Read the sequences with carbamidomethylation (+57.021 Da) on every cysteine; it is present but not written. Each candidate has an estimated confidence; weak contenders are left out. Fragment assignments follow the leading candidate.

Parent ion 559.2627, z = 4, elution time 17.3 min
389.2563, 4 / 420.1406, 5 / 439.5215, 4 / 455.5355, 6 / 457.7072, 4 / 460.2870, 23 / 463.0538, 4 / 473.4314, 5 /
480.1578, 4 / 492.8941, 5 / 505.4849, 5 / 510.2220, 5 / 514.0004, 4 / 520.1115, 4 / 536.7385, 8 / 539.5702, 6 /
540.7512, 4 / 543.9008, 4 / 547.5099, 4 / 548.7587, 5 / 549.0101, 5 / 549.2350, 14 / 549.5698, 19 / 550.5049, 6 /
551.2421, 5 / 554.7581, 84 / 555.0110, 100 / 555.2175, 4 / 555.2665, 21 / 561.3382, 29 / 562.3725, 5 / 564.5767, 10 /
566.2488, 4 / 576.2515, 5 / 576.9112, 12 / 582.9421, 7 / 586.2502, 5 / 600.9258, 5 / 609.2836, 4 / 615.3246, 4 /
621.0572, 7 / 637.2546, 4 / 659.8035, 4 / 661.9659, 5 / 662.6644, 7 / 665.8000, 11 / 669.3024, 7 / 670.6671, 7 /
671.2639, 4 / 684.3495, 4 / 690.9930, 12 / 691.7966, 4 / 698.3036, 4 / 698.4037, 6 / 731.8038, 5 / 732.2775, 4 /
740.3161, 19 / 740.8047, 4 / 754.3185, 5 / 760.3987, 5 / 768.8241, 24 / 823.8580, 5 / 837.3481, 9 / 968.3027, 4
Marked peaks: none made
Shortlist: no confident match
Observed mass: 2233.022 Da

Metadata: Enzymatic digestion was performed using trypsin. Acquired on timsTOF Pro.